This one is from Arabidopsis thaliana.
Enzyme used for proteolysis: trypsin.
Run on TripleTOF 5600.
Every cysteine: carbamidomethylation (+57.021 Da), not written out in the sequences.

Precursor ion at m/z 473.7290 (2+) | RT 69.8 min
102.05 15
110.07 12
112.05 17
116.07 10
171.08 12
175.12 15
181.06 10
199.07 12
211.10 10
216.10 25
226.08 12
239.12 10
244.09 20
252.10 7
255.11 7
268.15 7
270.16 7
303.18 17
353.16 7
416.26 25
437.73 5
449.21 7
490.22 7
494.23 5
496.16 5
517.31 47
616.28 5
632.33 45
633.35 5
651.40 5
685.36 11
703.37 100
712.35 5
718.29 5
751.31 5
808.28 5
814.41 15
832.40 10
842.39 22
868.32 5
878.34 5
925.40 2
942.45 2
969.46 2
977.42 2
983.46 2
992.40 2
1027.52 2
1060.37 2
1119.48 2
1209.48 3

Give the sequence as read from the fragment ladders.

A neutral mass of 945.443 Da follows from the precursor at m/z 473.7290 with charge 2+.

y series, reading in from the C-terminus, initial value water plus a proton (19.018):
y1 175.12: +156.10 = R
y2 303.18: +128.06 = Q
y3 416.26: +113.08 = L/I
y4 517.31: +101.05 = T
y5 632.33: +115.02 = D
y6 703.37: +71.04 = A
y7 832.40: +129.03 = E
Mass difference, last y ion to MH+: 114.05 = N

Peptide: NEADTLQR | calculated mass: 945.452 Da. The steps do not tell L from I, so the letters chosen there are not shown by the ladders.

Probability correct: 99%
Interpreted peaks:
y1: 175.12
y2: 303.18
y3: 416.26
y4: 517.31
y5: 632.33
y6: 703.37
y7: 832.40
b2: 244.09
y6-H2O: 685.36
y7-H2O: 814.41
b2-H2O: 226.08
a2: 216.10
imm(E): 102.05